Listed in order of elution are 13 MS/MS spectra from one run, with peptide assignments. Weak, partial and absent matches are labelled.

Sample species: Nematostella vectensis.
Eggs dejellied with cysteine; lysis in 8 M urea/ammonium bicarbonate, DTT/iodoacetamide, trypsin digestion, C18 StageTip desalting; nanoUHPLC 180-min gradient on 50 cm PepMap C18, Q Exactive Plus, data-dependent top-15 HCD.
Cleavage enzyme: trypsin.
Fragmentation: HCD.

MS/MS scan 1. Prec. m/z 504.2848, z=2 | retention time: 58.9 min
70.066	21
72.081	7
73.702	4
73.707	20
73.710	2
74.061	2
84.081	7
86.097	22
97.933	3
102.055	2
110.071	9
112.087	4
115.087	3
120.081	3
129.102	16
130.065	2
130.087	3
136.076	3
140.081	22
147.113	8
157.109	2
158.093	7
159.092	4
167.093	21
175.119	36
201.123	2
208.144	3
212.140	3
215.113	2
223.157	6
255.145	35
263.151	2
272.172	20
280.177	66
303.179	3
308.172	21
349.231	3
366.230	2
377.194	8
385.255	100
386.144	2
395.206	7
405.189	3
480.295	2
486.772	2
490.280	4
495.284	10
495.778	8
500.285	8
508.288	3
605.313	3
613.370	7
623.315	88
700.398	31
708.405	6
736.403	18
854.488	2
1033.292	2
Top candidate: (+57.02)-HISLDIPR [70%]; or something else [30%]
Identified fragments:
70.066	21	immonium P
72.081	7	unknown
73.702	4	unknown
73.707	20	unknown
73.710	2	unknown
74.061	2	unknown
84.081	7	unknown
86.097	22	immonium L/I
97.933	3	unknown
102.055	2	unknown
110.071	9	immonium H
112.087	4	immonium R-NH3
115.087	3	unknown
120.081	3	unknown
129.102	16	unknown
130.065	2	unknown
130.087	3	unknown
136.076	3	unknown
140.081	22	unknown
147.113	8	unknown
157.109	2	y1-H2O
158.093	7	y1-NH3
159.092	4	unknown
167.093	21	a1
175.119	36	y1
201.123	2	internal IS
208.144	3	unknown
212.140	3	unknown
215.113	2	unknown
223.157	6	unknown
255.145	35	y2-NH3
263.151	2	unknown
272.172	20	y2
280.177	66	a2
303.179	3	unknown
308.172	21	b2
349.231	3	unknown
366.230	2	unknown
377.194	8	b3-H2O
385.255	100	y3
386.144	2	unknown
395.206	7	b3
405.189	3	unknown
480.295	2	a4
486.772	2	unknown
490.280	4	b4-H2O
495.284	10	parent-H2O(2+)
495.778	8	parent-NH3(2+)
500.285	8	y4
508.288	3	b4
605.313	3	unknown
613.370	7	y5
623.315	88	b5
700.398	31	y6
708.405	6	a6
736.403	18	b6
854.488	2	unknown
1033.292	2	unknown

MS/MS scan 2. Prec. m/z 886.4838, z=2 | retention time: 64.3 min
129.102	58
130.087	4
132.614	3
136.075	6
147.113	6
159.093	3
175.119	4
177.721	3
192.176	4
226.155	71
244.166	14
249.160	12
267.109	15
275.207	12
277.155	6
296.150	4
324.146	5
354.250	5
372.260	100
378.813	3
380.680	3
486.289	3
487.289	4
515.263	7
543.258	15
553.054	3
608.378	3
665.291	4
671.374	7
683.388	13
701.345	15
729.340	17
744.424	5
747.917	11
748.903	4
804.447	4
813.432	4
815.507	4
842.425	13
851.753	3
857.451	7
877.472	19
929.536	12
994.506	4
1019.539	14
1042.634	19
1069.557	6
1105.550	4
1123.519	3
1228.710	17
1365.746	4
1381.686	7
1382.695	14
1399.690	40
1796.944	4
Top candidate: YLEHWLNLSKDPKK with an M+1 precursor [99%]
Identified fragments:
129.102	58	y1-H2O
130.087	4	y1-NH3
132.614	3	unknown
136.075	6	immonium Y
147.113	6	y1
159.093	3	immonium W
175.119	4	unknown
177.721	3	unknown
192.176	4	unknown
226.155	71	internal PK
244.166	14	unknown
249.160	12	a2
267.109	15	internal EH
275.207	12	y2
277.155	6	b2
296.150	4	internal HW-CO
324.146	5	internal HW
354.250	5	y3-H2O
372.260	100	y3
378.813	3	unknown
380.680	3	unknown
486.289	3	unknown
487.289	4	y4
515.263	7	a4
543.258	15	b4
553.054	3	unknown
608.378	3	unknown
665.291	4	unknown
671.374	7	unknown
683.388	13	y11(2+)
701.345	15	a5
729.340	17	b5
744.424	5	unknown
747.917	11	y12(2+)
748.903	4	unknown
804.447	4	y13(2+)
813.432	4	unknown
815.507	4	y7
842.425	13	b6
851.753	3	unknown
857.451	7	unknown
877.472	19	parent-NH3(2+)
929.536	12	y8
994.506	4	unknown
1019.539	14	unknown
1042.634	19	y9
1069.557	6	b8
1105.550	4	unknown
1123.519	3	unknown
1228.710	17	y10
1365.746	4	y11
1381.686	7	b11-H2O
1382.695	14	b11-NH3
1399.690	40	b11
1796.944	4	unknown

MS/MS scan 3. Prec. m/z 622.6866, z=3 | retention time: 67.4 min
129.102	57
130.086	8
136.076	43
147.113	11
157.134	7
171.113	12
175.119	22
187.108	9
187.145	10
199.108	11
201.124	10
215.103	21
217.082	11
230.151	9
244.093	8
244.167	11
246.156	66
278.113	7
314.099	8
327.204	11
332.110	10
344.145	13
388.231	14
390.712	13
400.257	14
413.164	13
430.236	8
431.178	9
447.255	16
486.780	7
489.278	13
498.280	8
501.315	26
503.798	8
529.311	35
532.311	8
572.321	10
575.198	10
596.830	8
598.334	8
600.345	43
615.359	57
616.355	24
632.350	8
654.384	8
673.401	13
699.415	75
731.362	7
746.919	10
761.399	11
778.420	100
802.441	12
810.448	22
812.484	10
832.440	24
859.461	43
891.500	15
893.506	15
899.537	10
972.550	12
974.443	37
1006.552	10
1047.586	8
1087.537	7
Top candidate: KLMHQAALLGEALKDAR with an M+1 precursor [99%]
Identified fragments:
129.102	57	unknown
130.086	8	unknown
136.076	43	unknown
147.113	11	unknown
157.134	7	unknown
171.113	12	unknown
175.119	22	y1
187.108	9	unknown
187.145	10	unknown
199.108	11	unknown
201.124	10	unknown
215.103	21	unknown
217.082	11	unknown
230.151	9	unknown
244.093	8	unknown
244.167	11	unknown
246.156	66	y2
278.113	7	unknown
314.099	8	unknown
327.204	11	unknown
332.110	10	unknown
344.145	13	unknown
388.231	14	unknown
390.712	13	b7(2+)
400.257	14	unknown
413.164	13	unknown
430.236	8	y8(2+)
431.178	9	unknown
447.255	16	b8(2+)
486.780	7	y9(2+)
489.278	13	y4
498.280	8	y14(3+)
501.315	26	unknown
503.798	8	b9(2+)
529.311	35	unknown
532.311	8	b10(2+)
572.321	10	unknown
575.198	10	unknown
596.830	8	b11(2+)
598.334	8	unknown
600.345	43	unknown
615.359	57	unknown
616.355	24	parent-H2O(3+)
632.350	8	b12(2+)
654.384	8	unknown
673.401	13	y6
699.415	75	unknown
731.362	7	unknown
746.919	10	y14(2+)
761.399	11	unknown
778.420	100	unknown
802.441	12	y7
810.448	22	b15(2+)
812.484	10	unknown
832.440	24	unknown
859.461	43	y8
891.500	15	unknown
893.506	15	b8
899.537	10	unknown
972.550	12	y9
974.443	37	unknown
1006.552	10	unknown
1047.586	8	unknown
1087.537	7	unknown

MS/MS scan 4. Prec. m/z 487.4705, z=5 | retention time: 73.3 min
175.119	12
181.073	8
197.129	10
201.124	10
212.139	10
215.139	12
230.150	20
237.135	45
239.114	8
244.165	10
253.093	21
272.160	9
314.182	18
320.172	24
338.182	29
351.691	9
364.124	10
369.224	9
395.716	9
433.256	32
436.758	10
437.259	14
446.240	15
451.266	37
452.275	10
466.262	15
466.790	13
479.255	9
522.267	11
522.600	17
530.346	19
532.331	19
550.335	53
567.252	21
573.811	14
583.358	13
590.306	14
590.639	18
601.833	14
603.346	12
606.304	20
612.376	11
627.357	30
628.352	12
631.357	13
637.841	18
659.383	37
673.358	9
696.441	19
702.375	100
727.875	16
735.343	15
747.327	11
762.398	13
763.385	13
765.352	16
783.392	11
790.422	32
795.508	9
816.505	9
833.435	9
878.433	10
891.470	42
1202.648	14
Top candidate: VHTIVISVQHDPTITMENLRK with an M+2 precursor [99%]
Identified fragments:
175.119	12	unknown
181.073	8	unknown
197.129	10	internal TI-H2O
201.124	10	internal IS
212.139	10	unknown
215.139	12	internal TI
230.150	20	unknown
237.135	45	b2
239.114	8	internal HT
244.165	10	unknown
253.093	21	internal HD
272.160	9	unknown
314.182	18	unknown
320.172	24	b3-H2O
338.182	29	b3
351.691	9	unknown
364.124	10	unknown
369.224	9	unknown
395.716	9	y6(2+)
433.256	32	b4-H2O
436.758	10	unknown
437.259	14	unknown
446.240	15	y7(2+)
451.266	37	b4
452.275	10	unknown
466.262	15	unknown
466.790	13	unknown
479.255	9	unknown
522.267	11	unknown
522.600	17	unknown
530.346	19	y4
532.331	19	unknown
550.335	53	b5
567.252	21	unknown
573.811	14	unknown
583.358	13	unknown
590.306	14	y15(3+)
590.639	18	y15(3+) isotope
601.833	14	y10(2+)
603.346	12	unknown
606.304	20	unknown
612.376	11	unknown
627.357	30	unknown
628.352	12	unknown
631.357	13	unknown
637.841	18	unknown
659.383	37	y5
673.358	9	unknown
696.441	19	unknown
702.375	100	unknown
727.875	16	y12(2+)
735.343	15	unknown
747.327	11	unknown
762.398	13	unknown
763.385	13	unknown
765.352	16	unknown
783.392	11	y13-NH3(2+)
790.422	32	y6
795.508	9	unknown
816.505	9	unknown
833.435	9	unknown
878.433	10	unknown
891.470	42	y7
1202.648	14	y10

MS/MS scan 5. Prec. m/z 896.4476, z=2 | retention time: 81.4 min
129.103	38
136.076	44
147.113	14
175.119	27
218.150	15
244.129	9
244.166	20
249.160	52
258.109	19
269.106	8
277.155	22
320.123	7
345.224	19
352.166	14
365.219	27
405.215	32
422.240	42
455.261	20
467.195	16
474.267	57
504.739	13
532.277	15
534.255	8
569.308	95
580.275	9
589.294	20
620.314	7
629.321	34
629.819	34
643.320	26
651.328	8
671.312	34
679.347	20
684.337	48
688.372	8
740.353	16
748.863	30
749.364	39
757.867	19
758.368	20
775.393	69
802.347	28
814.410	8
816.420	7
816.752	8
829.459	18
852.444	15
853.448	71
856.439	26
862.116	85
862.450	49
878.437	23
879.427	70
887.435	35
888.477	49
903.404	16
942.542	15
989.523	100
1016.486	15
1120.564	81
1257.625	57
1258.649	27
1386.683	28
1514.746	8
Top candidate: YIQEHMTISVDELGR with an M+1 precursor [90%]
Identified fragments:
129.103	38	unknown
136.076	44	immonium Y
147.113	14	unknown
175.119	27	y1
218.150	15	unknown
244.129	9	unknown
244.166	20	unknown
249.160	52	a2
258.109	19	internal QE
269.106	8	internal HM
277.155	22	b2
320.123	7	unknown
345.224	19	y3
352.166	14	unknown
365.219	27	unknown
405.215	32	b3
422.240	42	unknown
455.261	20	unknown
467.195	16	unknown
474.267	57	y4
504.739	13	unknown
532.277	15	unknown
534.255	8	b4
569.308	95	unknown
580.275	9	unknown
589.294	20	y5
620.314	7	y11-H2O(2+)
629.321	34	y11(2+)
629.819	34	y11(2+) isotope
643.320	26	a5
651.328	8	unknown
671.312	34	b5
679.347	20	unknown
684.337	48	unknown
688.372	8	y6
740.353	16	unknown
748.863	30	y13-H2O(2+)
749.364	39	y13-NH3(2+)
757.867	19	y13(2+)
758.368	20	y7-NH3
775.393	69	y7
802.347	28	b6
814.410	8	y14(2+)
816.420	7	unknown
816.752	8	unknown
829.459	18	unknown
852.444	15	unknown
853.448	71	unknown
856.439	26	unknown
862.116	85	unknown
862.450	49	unknown
878.437	23	unknown
879.427	70	unknown
887.435	35	parent-NH3(2+)
888.477	49	y8
903.404	16	b7
942.542	15	unknown
989.523	100	y9
1016.486	15	b8
1120.564	81	y10
1257.625	57	y11
1258.649	27	unknown
1386.683	28	y12
1514.746	8	y13

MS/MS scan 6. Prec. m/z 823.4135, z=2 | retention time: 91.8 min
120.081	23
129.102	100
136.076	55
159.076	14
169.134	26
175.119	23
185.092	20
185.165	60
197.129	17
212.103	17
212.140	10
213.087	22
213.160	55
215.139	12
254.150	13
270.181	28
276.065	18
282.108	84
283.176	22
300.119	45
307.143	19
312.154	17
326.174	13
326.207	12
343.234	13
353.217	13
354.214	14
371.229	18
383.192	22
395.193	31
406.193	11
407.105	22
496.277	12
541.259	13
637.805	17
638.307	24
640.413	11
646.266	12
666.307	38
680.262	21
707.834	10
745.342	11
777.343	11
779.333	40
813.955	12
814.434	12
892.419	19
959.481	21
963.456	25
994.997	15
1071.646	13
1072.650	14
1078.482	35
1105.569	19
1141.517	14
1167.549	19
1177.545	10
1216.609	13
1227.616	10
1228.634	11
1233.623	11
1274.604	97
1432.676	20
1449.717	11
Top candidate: VLGTPVDAIVC(+57.02)TEDR with an M+1 precursor [99%]
Identified fragments:
120.081	23	unknown
129.102	100	unknown
136.076	55	unknown
159.076	14	unknown
169.134	26	unknown
175.119	23	y1
185.092	20	unknown
185.165	60	a2
197.129	17	unknown
212.103	17	unknown
212.140	10	unknown
213.087	22	unknown
213.160	55	b2
215.139	12	unknown
254.150	13	unknown
270.181	28	b3
276.065	18	unknown
282.108	84	unknown
283.176	22	unknown
300.119	45	unknown
307.143	19	unknown
312.154	17	internal PVD
326.174	13	unknown
326.207	12	unknown
343.234	13	a4
353.217	13	b4-H2O
354.214	14	unknown
371.229	18	b4
383.192	22	internal PVDA
395.193	31	unknown
406.193	11	unknown
407.105	22	unknown
496.277	12	internal PVDAI
541.259	13	unknown
637.805	17	y11(2+)
638.307	24	y11(2+) isotope
640.413	11	unknown
646.266	12	unknown
666.307	38	unknown
680.262	21	y5
707.834	10	y13-H2O(2+)
745.342	11	unknown
777.343	11	unknown
779.333	40	y6
813.955	12	unknown
814.434	12	unknown
892.419	19	y7
959.481	21	unknown
963.456	25	y8
994.997	15	unknown
1071.646	13	unknown
1072.650	14	unknown
1078.482	35	y9
1105.569	19	unknown
1141.517	14	unknown
1167.549	19	unknown
1177.545	10	y10
1216.609	13	unknown
1227.616	10	unknown
1228.634	11	unknown
1233.623	11	unknown
1274.604	97	y11
1432.676	20	y13
1449.717	11	unknown

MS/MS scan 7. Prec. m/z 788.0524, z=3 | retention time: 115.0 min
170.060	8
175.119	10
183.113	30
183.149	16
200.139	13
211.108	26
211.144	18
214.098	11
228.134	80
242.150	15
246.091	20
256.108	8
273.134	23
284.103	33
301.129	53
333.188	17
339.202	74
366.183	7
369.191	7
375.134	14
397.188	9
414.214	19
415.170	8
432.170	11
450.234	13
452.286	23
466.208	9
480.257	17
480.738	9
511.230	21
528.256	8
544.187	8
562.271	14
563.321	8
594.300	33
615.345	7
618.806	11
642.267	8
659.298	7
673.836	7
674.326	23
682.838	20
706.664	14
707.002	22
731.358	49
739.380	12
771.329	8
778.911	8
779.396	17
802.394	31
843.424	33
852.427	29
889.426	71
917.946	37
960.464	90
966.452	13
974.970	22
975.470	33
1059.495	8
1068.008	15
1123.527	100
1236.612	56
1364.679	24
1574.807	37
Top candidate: LNWNMEPLQLYASAHNFGTR [75%]; or something else [25%]
Identified fragments:
170.060	8	unknown
175.119	10	y1
183.113	30	unknown
183.149	16	internal PL-CO
200.139	13	a2
211.108	26	b2-NH3
211.144	18	internal PL
214.098	11	unknown
228.134	80	b2
242.150	15	internal LQ
246.091	20	internal NM
256.108	8	unknown
273.134	23	internal NW-CO
284.103	33	unknown
301.129	53	internal NW
333.188	17	y3
339.202	74	internal PLQ
366.183	7	y6(2+)
369.191	7	unknown
375.134	14	internal NME
397.188	9	b3-NH3
414.214	19	b3
415.170	8	internal NWN
432.170	11	internal WNM
450.234	13	unknown
452.286	23	internal PLQL
466.208	9	unknown
480.257	17	y4
480.738	9	y9(2+)
511.230	21	b4-NH3
528.256	8	b4
544.187	8	unknown
562.271	14	y10(2+)
563.321	8	unknown
594.300	33	y5
615.345	7	internal PLQLY
618.806	11	y11(2+)
642.267	8	b5-NH3
659.298	7	b5
673.836	7	y12-H2O(2+)
674.326	23	y12-NH3(2+)
682.838	20	y12(2+)
706.664	14	unknown
707.002	22	unknown
731.358	49	y6
739.380	12	y13(2+)
771.329	8	unknown
778.911	8	unknown
779.396	17	y14-NH3(2+)
802.394	31	y7
843.424	33	y15-H2O(2+)
852.427	29	y15(2+)
889.426	71	y8
917.946	37	y16(2+)
960.464	90	y9
966.452	13	y17-NH3(2+)
974.970	22	y17(2+)
975.470	33	y17(2+) isotope
1059.495	8	y18-NH3(2+)
1068.008	15	y18(2+)
1123.527	100	y10
1236.612	56	y11
1364.679	24	y12
1574.807	37	y14

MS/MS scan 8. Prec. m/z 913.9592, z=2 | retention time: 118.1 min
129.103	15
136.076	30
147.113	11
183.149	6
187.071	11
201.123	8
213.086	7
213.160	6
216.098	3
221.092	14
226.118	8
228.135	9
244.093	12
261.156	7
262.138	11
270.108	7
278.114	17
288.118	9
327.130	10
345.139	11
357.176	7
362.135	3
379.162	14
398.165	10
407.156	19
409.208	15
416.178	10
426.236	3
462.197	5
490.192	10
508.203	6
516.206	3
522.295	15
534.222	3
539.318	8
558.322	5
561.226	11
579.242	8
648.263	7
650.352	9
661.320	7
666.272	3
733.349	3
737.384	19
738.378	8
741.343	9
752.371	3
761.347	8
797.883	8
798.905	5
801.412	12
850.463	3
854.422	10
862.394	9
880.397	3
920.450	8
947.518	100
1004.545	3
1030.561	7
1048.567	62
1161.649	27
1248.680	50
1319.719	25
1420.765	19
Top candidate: YGGETASLTPLSQLFDK [99%]
Identified fragments:
129.103	15	y1-H2O
136.076	30	immonium Y
147.113	11	y1
183.149	6	unknown
187.071	11	internal GE
201.123	8	internal SL
213.086	7	unknown
213.160	6	unknown
216.098	3	internal SQ
221.092	14	b2
226.118	8	unknown
228.135	9	unknown
244.093	12	internal GGE
261.156	7	unknown
262.138	11	y2
270.108	7	internal GET-H2O
278.114	17	b3
288.118	9	internal GET
327.130	10	unknown
345.139	11	internal GGET
357.176	7	unknown
362.135	3	unknown
379.162	14	a4
398.165	10	unknown
407.156	19	b4
409.208	15	y3
416.178	10	unknown
426.236	3	internal PLSQ
462.197	5	unknown
490.192	10	b5-H2O
508.203	6	b5
516.206	3	unknown
522.295	15	y4
534.222	3	unknown
539.318	8	internal PLSQL
558.322	5	unknown
561.226	11	b6-H2O
579.242	8	b6
648.263	7	b7-H2O
650.352	9	y5
661.320	7	unknown
666.272	3	b7
733.349	3	unknown
737.384	19	y6
738.378	8	unknown
741.343	9	unknown
752.371	3	unknown
761.347	8	b8-H2O
797.883	8	unknown
798.905	5	unknown
801.412	12	unknown
850.463	3	y7
854.422	10	unknown
862.394	9	b9-H2O
880.397	3	b9
920.450	8	unknown
947.518	100	y8
1004.545	3	unknown
1030.561	7	y9-H2O
1048.567	62	y9
1161.649	27	y10
1248.680	50	y11
1319.719	25	y12
1420.765	19	y13

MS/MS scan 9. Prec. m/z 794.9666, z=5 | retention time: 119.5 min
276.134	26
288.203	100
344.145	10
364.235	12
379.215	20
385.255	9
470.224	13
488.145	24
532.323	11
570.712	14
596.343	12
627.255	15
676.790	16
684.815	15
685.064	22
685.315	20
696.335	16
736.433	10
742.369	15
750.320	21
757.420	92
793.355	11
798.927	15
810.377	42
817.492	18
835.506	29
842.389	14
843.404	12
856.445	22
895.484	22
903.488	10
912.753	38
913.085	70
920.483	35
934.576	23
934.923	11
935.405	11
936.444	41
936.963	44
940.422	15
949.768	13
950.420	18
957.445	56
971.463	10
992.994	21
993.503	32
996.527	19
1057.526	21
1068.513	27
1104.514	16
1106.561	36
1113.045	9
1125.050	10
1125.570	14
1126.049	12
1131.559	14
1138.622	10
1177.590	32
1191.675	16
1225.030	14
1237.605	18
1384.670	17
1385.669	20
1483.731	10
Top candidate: NFKEYQFFQPDC(+57.02)DLGGGAHC(+57.02)IVFMWYPEKDLR with an M+3 precursor [85%]; or something else [15%]
Identified fragments:
276.134	26	internal QF
288.203	100	y2
344.145	10	unknown
364.235	12	unknown
379.215	20	y6(2+)
385.255	9	unknown
470.224	13	b7-H2O(2+)
488.145	24	internal PDC(+57.02)D
532.323	11	unknown
570.712	14	unknown
596.343	12	unknown
627.255	15	unknown
676.790	16	unknown
684.815	15	unknown
685.064	22	unknown
685.315	20	unknown
696.335	16	unknown
736.433	10	unknown
742.369	15	y11(2+)
750.320	21	unknown
757.420	92	y6
793.355	11	b6-NH3
798.927	15	unknown
810.377	42	b6
817.492	18	unknown
835.506	29	unknown
842.389	14	unknown
843.404	12	unknown
856.445	22	unknown
895.484	22	unknown
903.488	10	unknown
912.753	38	y23(3+)
913.085	70	y23(3+) isotope
920.483	35	y7
934.576	23	unknown
934.923	11	unknown
935.405	11	unknown
936.444	41	unknown
936.963	44	unknown
940.422	15	b7-NH3
949.768	13	unknown
950.420	18	unknown
957.445	56	b7
971.463	10	unknown
992.994	21	unknown
993.503	32	unknown
996.527	19	unknown
1057.526	21	unknown
1068.513	27	y18(2+)
1104.514	16	b8
1106.561	36	y8
1113.045	9	unknown
1125.050	10	y19(2+)
1125.570	14	unknown
1126.049	12	unknown
1131.559	14	unknown
1138.622	10	unknown
1177.590	32	unknown
1191.675	16	unknown
1225.030	14	unknown
1237.605	18	y9
1384.670	17	y10
1385.669	20	y10 isotope
1483.731	10	y11

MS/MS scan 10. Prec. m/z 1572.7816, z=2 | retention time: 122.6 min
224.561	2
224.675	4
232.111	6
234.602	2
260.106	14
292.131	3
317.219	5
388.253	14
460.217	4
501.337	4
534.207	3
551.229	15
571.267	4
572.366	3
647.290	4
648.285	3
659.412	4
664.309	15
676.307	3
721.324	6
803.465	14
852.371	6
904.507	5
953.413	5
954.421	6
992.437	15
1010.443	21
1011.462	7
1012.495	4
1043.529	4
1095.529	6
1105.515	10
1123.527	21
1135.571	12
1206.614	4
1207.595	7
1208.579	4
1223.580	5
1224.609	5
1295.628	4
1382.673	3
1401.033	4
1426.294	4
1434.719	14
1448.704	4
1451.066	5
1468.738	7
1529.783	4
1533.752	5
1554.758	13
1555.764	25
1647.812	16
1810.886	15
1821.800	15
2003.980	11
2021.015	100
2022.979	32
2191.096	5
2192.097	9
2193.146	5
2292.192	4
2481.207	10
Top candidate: C(+57.02)VYQLGMTGIPIYNVNNAC(+57.02)ATGSSALALGK with an M+1 precursor [90%]
Identified fragments:
224.561	2	unknown
224.675	4	unknown
232.111	6	a2
234.602	2	unknown
260.106	14	b2
292.131	3	internal YQ
317.219	5	y3
388.253	14	y4
460.217	4	unknown
501.337	4	y5
534.207	3	b4-NH3
551.229	15	b4
571.267	4	unknown
572.366	3	y6
647.290	4	b5-NH3
648.285	3	unknown
659.412	4	y7
664.309	15	b5
676.307	3	unknown
721.324	6	b6
803.465	14	y9
852.371	6	b7
904.507	5	y10
953.413	5	b8
954.421	6	b8 isotope
992.437	15	b9-H2O
1010.443	21	b9
1011.462	7	unknown
1012.495	4	unknown
1043.529	4	unknown
1095.529	6	a10
1105.515	10	b10-H2O
1123.527	21	b10
1135.571	12	y12
1206.614	4	y13
1207.595	7	unknown
1208.579	4	unknown
1223.580	5	unknown
1224.609	5	unknown
1295.628	4	unknown
1382.673	3	unknown
1401.033	4	unknown
1426.294	4	unknown
1434.719	14	y15
1448.704	4	unknown
1451.066	5	unknown
1468.738	7	unknown
1529.783	4	unknown
1533.752	5	y16
1554.758	13	unknown
1555.764	25	unknown
1647.812	16	y17
1810.886	15	y18
1821.800	15	unknown
2003.980	11	y20-NH3
2021.015	100	y20
2022.979	32	unknown
2191.096	5	y22
2192.097	9	y22 isotope
2193.146	5	unknown
2292.192	4	y23
2481.207	10	unknown

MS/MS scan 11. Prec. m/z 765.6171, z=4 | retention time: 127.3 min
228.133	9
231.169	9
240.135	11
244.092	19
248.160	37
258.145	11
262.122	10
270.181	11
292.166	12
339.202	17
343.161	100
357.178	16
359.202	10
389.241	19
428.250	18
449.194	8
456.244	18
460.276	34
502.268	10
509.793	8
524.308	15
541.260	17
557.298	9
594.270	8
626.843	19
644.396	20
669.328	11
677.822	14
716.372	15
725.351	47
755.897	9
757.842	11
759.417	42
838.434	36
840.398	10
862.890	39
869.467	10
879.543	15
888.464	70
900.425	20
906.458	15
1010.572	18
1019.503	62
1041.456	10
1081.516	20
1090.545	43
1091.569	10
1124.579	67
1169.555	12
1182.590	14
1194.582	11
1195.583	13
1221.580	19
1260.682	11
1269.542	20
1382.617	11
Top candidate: LNDIPTPC(+57.02)RDQWGNGLMAMEDALALEK with an M+1 precursor [90%]
Identified fragments:
228.133	9	b2
231.169	9	unknown
240.135	11	unknown
244.092	19	internal DQ
248.160	37	unknown
258.145	11	y2-H2O
262.122	10	unknown
270.181	11	unknown
292.166	12	unknown
339.202	17	unknown
343.161	100	b3
357.178	16	unknown
359.202	10	unknown
389.241	19	y3
428.250	18	a4
449.194	8	unknown
456.244	18	b4
460.276	34	y4
502.268	10	unknown
509.793	8	unknown
524.308	15	unknown
541.260	17	unknown
557.298	9	unknown
594.270	8	unknown
626.843	19	unknown
644.396	20	y6
669.328	11	unknown
677.822	14	unknown
716.372	15	unknown
725.351	47	unknown
755.897	9	unknown
757.842	11	unknown
759.417	42	y7
838.434	36	unknown
840.398	10	unknown
862.890	39	b15(2+)
869.467	10	unknown
879.543	15	unknown
888.464	70	y8
900.425	20	unknown
906.458	15	unknown
1010.572	18	unknown
1019.503	62	y9
1041.456	10	unknown
1081.516	20	unknown
1090.545	43	y10
1091.569	10	unknown
1124.579	67	unknown
1169.555	12	unknown
1182.590	14	unknown
1194.582	11	unknown
1195.583	13	unknown
1221.580	19	y11
1260.682	11	unknown
1269.542	20	unknown
1382.617	11	unknown

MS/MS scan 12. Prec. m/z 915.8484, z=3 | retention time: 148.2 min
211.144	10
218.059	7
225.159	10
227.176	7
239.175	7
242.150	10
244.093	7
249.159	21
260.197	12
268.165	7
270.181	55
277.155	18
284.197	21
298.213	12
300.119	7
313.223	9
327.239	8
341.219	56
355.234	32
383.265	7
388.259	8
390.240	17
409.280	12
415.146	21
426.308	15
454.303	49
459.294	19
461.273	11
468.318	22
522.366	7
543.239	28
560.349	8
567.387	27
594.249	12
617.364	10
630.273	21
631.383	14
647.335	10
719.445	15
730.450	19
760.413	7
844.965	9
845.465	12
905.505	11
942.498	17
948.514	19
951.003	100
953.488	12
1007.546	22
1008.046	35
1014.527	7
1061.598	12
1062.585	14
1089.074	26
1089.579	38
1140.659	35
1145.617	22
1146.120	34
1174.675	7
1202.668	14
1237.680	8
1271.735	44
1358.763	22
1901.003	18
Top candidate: AVVALLYIPDSDKSPLLNDFLAQIK with an M+2 precursor [99%]
Identified fragments:
211.144	10	internal IP
218.059	7	unknown
225.159	10	unknown
227.176	7	internal LL
239.175	7	unknown
242.150	10	internal QI
244.093	7	unknown
249.159	21	internal LY-CO
260.197	12	y2
268.165	7	unknown
270.181	55	b3
277.155	18	internal LY
284.197	21	internal VAL
298.213	12	internal ALL
300.119	7	internal PDS
313.223	9	a4
327.239	8	unknown
341.219	56	b4
355.234	32	unknown
383.265	7	internal VVAL
388.259	8	y3
390.240	17	internal LLY
409.280	12	unknown
415.146	21	internal PDSD
426.308	15	a5
454.303	49	b5
459.294	19	y4
461.273	11	internal ALLY
468.318	22	unknown
522.366	7	unknown
543.239	28	internal PDSDK
560.349	8	unknown
567.387	27	b6
594.249	12	unknown
617.364	10	unknown
630.273	21	internal PDSDKS
631.383	14	unknown
647.335	10	unknown
719.445	15	y6
730.450	19	b7
760.413	7	unknown
844.965	9	y15(2+)
845.465	12	y15(2+) isotope
905.505	11	unknown
942.498	17	y17-NH3(2+)
948.514	19	y8
951.003	100	y17(2+)
953.488	12	unknown
1007.546	22	y18(2+)
1008.046	35	y18(2+) isotope
1014.527	7	unknown
1061.598	12	y9
1062.585	14	unknown
1089.074	26	y19(2+)
1089.579	38	y19(2+) isotope
1140.659	35	unknown
1145.617	22	y20(2+)
1146.120	34	y20(2+) isotope
1174.675	7	y10
1202.668	14	unknown
1237.680	8	y22(2+)
1271.735	44	y11
1358.763	22	y12
1901.003	18	y17

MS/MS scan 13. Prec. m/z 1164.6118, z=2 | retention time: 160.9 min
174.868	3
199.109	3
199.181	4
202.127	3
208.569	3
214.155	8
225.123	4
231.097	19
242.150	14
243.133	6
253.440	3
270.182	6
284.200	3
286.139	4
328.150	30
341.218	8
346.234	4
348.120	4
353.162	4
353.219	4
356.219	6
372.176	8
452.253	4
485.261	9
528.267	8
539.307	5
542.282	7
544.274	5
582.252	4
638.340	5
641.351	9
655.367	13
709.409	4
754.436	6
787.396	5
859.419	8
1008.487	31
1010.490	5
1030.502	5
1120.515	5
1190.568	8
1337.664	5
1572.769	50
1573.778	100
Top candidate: IIEELGVPWVSMLSLDSFYK with an M+2 precursor [90%]
Identified fragments:
174.868	3	unknown
199.109	3	unknown
199.181	4	a2
202.127	3	unknown
208.569	3	unknown
214.155	8	unknown
225.123	4	unknown
231.097	19	unknown
242.150	14	unknown
243.133	6	unknown
253.440	3	unknown
270.182	6	internal LGV
284.200	3	unknown
286.139	4	unknown
328.150	30	unknown
341.218	8	unknown
346.234	4	unknown
348.120	4	unknown
353.162	4	unknown
353.219	4	unknown
356.219	6	b3
372.176	8	internal IEE
452.253	4	unknown
485.261	9	b4
528.267	8	unknown
539.307	5	unknown
542.282	7	unknown
544.274	5	y4
582.252	4	unknown
638.340	5	unknown
641.351	9	unknown
655.367	13	b6
709.409	4	unknown
754.436	6	b7
787.396	5	unknown
859.419	8	y7
1008.487	31	unknown
1010.490	5	unknown
1030.502	5	unknown
1120.515	5	unknown
1190.568	8	y10
1337.664	5	unknown
1572.769	50	y13
1573.778	100	y13 isotope